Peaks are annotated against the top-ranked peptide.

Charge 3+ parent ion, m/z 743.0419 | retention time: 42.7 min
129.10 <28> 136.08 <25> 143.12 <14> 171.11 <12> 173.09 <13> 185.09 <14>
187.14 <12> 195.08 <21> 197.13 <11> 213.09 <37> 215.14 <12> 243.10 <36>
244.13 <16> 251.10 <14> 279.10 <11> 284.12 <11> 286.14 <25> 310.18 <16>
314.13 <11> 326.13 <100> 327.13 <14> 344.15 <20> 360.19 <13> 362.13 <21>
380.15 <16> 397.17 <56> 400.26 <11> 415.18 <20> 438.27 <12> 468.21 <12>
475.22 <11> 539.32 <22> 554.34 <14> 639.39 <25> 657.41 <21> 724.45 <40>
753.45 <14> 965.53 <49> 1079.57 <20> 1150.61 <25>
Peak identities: y1-H2O = 129.10; immonium Y = 136.08; internal AV-CO = 143.12; internal AV = 171.11; internal TA = 173.09; internal PD-CO = 185.09; internal TL-CO = 187.14; internal TL-H2O = 197.13; internal PD = 213.09; internal TL = 215.14; b2 = 243.10; internal TAA = 244.13; internal DY-CO = 251.10; internal DY = 279.10; internal AVD = 286.14; y2 = 310.18; internal PDT = 314.13; b3-H2O = 326.13; b3 = 344.15; internal DYT-H2O = 362.13; internal DYT = 380.15; b4-H2O = 397.17; b4 = 415.18; y3 = 438.27; b5-H2O = 468.21; y4 = 539.32; y6 = 753.45; y8 = 965.53; y9 = 1079.57; y10 = 1150.61
Sequence: [+42.0106]-AETAAVDYTLANPDTITKYK (99%)
Calculated mass: 2226.1056 Da | Error: -0.8 ppm | Backbone bonds with an ion: 10 of 19 | From protein: Peptidase M24 domain-containing protein (AA0117_g8361, A0A4Q4NA87) | Residues: 2-21 | Observed mass: 2226.104 Da

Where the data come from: The sample: organism: Alternaria alternata; material: resting conidia. Enzyme used for proteolysis: trypsin. Acquired on Q Exactive.